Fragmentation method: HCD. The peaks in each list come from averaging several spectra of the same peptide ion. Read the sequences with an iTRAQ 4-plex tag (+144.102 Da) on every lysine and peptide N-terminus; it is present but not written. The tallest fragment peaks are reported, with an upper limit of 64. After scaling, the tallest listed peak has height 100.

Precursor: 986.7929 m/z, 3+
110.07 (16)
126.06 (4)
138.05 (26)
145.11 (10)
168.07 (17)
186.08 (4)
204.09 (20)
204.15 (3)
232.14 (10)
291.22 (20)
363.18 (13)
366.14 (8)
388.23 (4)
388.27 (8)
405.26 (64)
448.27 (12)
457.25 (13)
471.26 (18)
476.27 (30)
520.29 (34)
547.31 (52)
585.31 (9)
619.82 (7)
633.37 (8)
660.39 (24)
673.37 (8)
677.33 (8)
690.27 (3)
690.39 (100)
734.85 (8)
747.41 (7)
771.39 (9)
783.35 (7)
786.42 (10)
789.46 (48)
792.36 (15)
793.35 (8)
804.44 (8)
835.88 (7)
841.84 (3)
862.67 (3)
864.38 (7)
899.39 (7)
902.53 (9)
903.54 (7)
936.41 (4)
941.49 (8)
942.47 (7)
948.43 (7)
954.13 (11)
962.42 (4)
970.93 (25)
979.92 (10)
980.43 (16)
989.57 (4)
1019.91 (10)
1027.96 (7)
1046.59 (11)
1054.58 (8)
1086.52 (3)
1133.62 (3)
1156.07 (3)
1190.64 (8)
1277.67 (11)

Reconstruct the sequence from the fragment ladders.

Since the precursor at m/z 986.7929 has charge 3+, its neutral mass is 2957.357 Da.

y ladder as read from the C-terminus, with water plus a proton (19.018) as the base:
y1 291.22: +272.20 = K(+144.10)
y2 405.26: +114.04 = N
y3 520.29: +115.03 = D
y4 633.37: +113.08 = L/I
y5 690.39: +57.02 = G
y6 789.46: +99.07 = V
y7 902.53: +113.07 = L/I
y8 989.57: +87.04 = S
y9 1046.59: +57.02 = G
y10 1133.62: +87.03 = S
y11 1190.64: +57.02 = G
y12 1277.67: +87.03 = S
What is left from the last y ion to MH+: 1680.69 = a gap, left open

Start at 1.007 (a proton) and follow the b series from the N-terminus:
b1 232.14: +231.13 = S with the terminal +144.10
b2 363.18: +131.04 = M
b3 476.27: +113.09 = L/I
b4 547.31: +71.04 = A
b5 660.39: +113.08 = L/I
b6 747.41: +87.02 = S
b7 804.44: +57.03 = G
b8 941.49: +137.05 = H
b9 1054.58: +113.09 = L/I

b 1054.58 plus y 1277.67 differs from the neutral mass plus two protons by 627.12 = a gap, left open

Combined: SMLALSGHL(627.12 Da)SGSGSLVGLDNK. These steps give only the mass of each gap. Any L could be I.

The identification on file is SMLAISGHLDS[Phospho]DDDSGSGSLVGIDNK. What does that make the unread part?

627.12 Da is DS[Phospho]DDD, whose residues add up to 627.106.
Calculated mass 2957.357 Da; observed 2957.357 Da.

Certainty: 0.99
Peaks accounted for:
ion	m/z
Imm-H	110.07
intact tag	145.11
a1	204.15
b1	232.14
y1	291.22
b2	363.18
y2-NH3	388.23
y2	405.26
a3	448.27
b8(2+)	471.26
b3	476.27
y3	520.29
b4	547.31
b10(2+)	585.31
b11-H3PO4(2+)	619.82
y4	633.37
b5	660.39
y5-NH3	673.37
b12-H3PO4(2+)	677.33
y5	690.39
b13-H3PO4(2+)	734.85
b6	747.41
b7-H2O	786.42
y6	789.46
b14-H3PO4(2+)	792.36
b7	804.44
b15-H3PO4(2+)	835.88
b16-H3PO4(2+)	864.38
y7	902.53
y7 13C	903.54
b18-H3PO4(2+)	936.41
b8	941.49
p-H3PO4(3+)	954.13
b19-H3PO4(2+)	979.92
b19-H3PO4(2+) 13C	980.43
y8	989.57
b19-H2O(2+)	1019.91
y9	1046.59
b9	1054.58
y10	1133.62
y11	1190.64
y12	1277.67